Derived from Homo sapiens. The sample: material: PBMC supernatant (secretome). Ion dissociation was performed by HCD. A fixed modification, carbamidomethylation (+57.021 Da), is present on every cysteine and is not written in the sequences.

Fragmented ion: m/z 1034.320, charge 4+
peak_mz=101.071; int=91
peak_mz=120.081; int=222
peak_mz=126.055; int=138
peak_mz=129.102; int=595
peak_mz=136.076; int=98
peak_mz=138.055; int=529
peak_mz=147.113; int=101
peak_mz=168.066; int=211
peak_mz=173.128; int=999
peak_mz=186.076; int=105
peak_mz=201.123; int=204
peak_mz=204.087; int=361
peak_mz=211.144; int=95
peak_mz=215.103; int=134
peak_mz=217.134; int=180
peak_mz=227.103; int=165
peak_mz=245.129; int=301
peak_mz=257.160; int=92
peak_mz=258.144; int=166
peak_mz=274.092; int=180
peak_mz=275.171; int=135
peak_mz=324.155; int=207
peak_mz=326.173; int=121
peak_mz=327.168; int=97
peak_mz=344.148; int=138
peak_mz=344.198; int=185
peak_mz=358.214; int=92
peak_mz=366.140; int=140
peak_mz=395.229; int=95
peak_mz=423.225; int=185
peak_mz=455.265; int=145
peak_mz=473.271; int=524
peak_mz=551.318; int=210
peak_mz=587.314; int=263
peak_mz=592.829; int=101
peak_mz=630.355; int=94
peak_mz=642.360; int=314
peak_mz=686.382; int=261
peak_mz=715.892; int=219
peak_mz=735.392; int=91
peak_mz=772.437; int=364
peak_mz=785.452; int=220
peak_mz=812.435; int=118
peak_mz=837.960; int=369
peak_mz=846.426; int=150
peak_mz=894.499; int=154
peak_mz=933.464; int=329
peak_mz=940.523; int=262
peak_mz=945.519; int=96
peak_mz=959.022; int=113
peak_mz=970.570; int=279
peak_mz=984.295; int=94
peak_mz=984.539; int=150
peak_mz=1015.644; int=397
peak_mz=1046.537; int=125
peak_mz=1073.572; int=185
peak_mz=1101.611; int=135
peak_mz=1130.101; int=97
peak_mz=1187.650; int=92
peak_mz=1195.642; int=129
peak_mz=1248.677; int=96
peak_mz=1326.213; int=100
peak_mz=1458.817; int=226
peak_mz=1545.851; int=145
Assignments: [(147.113, "y1 +K"), (275.171, "y2 +Q"), (473.271, "y4 +PT"), (587.314, "y5 +N"), (686.382, "y6 +V"), (785.452, "y7 +V"), (970.570, "y9 +GK"), (1101.611, "y10 +M"), (1248.677, "y11 +F"), (1458.817, "y13 +PL"), (1545.851, "y14 +S"), (630.355, "y17(3+) +NTK"), (1073.572, "y19(2+) +EQ"), (1130.101, "y20(2+) +I"), (1195.642, "y21(2+) +M"), (201.123, "b2 +SI"), (395.229, "b4 +PP"), (129.102, "y1-H2O"), (257.160, "y2-H2O"), (258.144, "y2-NH3"), (358.214, "y3-H2O"), (455.265, "y4-H2O"), (173.128, "a2"), (324.155, "PPE internal"), (326.173, "PEV internal"), (327.168, "PTQ internal"), (344.198, "PFV internal"), (423.225, "PPEV internal"), (551.318, "PPEVK internal"), (735.392, "PFVFLM internal"), (101.071, "imm. Q"), (120.081, "imm. F")]
First choice: SIPPEVKFNKPFVFLMIEQNTKSPLFMGKVVNPTQK as its M+1 isotope
Match confidence: 0.85
PTMs: none; Theoretical neutral mass: 4132.2257 Da; Matched intensity: 51%; Bond coverage: 17 of 35; Protein match: Alpha-1-antitrypsin (SERPINA1, P01009)